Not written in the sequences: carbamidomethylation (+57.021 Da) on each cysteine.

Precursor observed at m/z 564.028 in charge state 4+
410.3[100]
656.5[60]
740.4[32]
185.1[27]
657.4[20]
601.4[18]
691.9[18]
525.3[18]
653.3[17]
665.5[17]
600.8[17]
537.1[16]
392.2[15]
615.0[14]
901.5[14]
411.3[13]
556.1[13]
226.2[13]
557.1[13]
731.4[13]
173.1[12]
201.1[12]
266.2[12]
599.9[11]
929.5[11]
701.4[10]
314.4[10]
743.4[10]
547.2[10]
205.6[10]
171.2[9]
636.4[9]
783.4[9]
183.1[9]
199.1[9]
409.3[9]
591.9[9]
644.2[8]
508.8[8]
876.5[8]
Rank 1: unassigned
Neutral mass: 2252.083 Da

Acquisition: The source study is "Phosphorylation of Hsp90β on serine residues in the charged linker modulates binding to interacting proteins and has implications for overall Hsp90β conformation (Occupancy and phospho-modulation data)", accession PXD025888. Source species: Homo sapiens. Instrument = Orbitrap Fusion. Fragment m/z values are accurate only to about 0.5.